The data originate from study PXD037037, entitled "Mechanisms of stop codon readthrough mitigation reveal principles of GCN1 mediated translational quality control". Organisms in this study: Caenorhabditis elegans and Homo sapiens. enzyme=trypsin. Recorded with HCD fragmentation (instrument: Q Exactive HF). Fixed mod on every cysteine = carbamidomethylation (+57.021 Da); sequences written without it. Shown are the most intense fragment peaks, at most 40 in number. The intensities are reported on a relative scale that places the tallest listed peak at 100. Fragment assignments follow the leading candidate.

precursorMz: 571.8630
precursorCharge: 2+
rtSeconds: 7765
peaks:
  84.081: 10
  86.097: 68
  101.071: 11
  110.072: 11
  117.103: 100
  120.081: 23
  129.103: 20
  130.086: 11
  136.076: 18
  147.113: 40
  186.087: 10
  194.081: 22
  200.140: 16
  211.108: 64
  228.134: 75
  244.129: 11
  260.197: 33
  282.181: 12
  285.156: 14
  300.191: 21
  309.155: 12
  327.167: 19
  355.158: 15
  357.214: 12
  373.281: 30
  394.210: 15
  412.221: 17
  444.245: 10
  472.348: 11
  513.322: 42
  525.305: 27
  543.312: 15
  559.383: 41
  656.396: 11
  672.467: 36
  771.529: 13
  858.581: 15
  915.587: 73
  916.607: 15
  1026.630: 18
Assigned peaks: 228.134: b2; 915.587: y9; 86.097: L/I immonium; 211.108: b2-17; 513.322: y10-18^2+; 559.383: y5; 147.113: y1; 672.467: y6; 260.197: y2; 373.281: y3; 300.191: int(SVI); 129.103: y1-18; 1026.630: y10-17; 200.140: a2; 355.158: b4-17; 285.156: b3; 771.529: y7; 357.214: int(GSVI); 282.181: int(SVI-18); 130.086: y1-17; 244.129: int(GSV); 472.348: y4; 101.071: Q immonium; 186.087: int(QG); 84.081: K-17 immonium
Proposed sequence: VQGSVISVILK, 99%
Calculated monoisotopic mass: 1141.7071 Da | Share of listed intensity explained: 68% | Bond coverage: 9 of 10 | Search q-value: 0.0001 | Measured neutral mass: 1141.711 Da